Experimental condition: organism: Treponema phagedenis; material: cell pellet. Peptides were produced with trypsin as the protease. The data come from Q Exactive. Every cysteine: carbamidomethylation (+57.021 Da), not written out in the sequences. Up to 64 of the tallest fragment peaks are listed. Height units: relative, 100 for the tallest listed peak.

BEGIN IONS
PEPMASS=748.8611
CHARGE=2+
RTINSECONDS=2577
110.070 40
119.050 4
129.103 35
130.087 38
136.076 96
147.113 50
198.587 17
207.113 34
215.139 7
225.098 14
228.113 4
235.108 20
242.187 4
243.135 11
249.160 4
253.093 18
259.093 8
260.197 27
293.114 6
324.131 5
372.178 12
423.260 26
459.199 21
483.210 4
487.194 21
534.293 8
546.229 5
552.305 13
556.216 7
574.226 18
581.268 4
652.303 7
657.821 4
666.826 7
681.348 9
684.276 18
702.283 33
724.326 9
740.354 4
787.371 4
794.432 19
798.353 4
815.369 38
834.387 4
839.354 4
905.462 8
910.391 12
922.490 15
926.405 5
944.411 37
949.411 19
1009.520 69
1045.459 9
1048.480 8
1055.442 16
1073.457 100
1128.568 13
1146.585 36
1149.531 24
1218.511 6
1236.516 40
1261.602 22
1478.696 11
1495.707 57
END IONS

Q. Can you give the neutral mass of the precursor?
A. It comes to 1495.708 Da, via (m/z − 1.00728) × 2.

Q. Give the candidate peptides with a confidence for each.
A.
  AYITVDDSENLEK [85%]
  AYITVDDSENELK [10%]

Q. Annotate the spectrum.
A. y_1-H2O 129.103 | y_1-NH3 130.087 | immonium Y 136.076 | y_1 147.113 | a_2 207.113 | b_2 235.108 | p-NH3++ 740.354 | y_7 834.387 | y_8 949.411 | y_9 1048.480 | y_10 1149.531
Likely interfering peptide: YADHSQLEEYLK [z=2] - y_2 260.197 | y_3 423.260 | b_4 487.194 | y_4 552.305 | b_5 574.226 | y_5 681.348 | b_6 702.283 | y_6 794.432 | b_7 815.369 | y_7 922.490 | b_8 944.411 | y_8 1009.520 | b_9 1073.457 | y_9 1146.585 | b_10 1236.516 | y_10 1261.602